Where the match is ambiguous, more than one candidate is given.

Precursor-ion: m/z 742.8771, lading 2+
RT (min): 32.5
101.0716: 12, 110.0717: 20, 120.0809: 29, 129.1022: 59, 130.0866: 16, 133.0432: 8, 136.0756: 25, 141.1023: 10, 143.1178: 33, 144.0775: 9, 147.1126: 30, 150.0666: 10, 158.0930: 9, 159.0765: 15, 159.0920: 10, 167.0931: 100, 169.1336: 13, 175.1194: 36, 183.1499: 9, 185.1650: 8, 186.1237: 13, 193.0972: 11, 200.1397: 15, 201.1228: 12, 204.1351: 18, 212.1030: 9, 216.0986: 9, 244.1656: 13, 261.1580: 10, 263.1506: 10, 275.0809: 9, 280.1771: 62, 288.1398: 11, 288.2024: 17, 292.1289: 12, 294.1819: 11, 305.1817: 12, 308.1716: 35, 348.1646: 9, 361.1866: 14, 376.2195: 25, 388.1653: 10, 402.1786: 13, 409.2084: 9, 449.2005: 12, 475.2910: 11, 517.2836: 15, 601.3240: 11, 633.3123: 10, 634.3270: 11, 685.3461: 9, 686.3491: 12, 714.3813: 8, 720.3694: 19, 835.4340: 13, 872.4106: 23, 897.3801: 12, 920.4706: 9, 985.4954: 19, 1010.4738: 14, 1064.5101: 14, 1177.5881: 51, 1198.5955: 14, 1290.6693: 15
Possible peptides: {"H(cam)LGGEVSC(cam)LVAGTK": 0.55, "(cam)-HLGGEVSC(cam)LVAGTK": 0.35}
These differ only in where the modification sits.
Protein match: Electron transfer flavoprotein subunit alpha (ETFA, A0A5F5PT04); Residues: 46-59; Observed mass: 1483.740 Da
Annotation, taking the likeliest candidate:
147.11: y1 +K
305.18: y3 +GT
376.22: y4 +A
475.29: y5 +V
835.43: y8 +SC(cam)L
1177.59: y12
1290.67: y13 +L
308.17: b2 +H(cam)L
897.38: b8
449.20: b8 2+
1010.47: b9 +L
129.10: y1-H2O
130.09: y1-NH3
167.09: a1
280.18: a2
110.07: imm(H)
133.04: imm(C(cam))

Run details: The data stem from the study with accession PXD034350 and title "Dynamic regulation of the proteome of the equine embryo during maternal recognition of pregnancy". Sample: Equus caballus. The peptides come from proteins digested with trypsin. The instrument was Q Exactive HF, and the fragmentation method was HCD.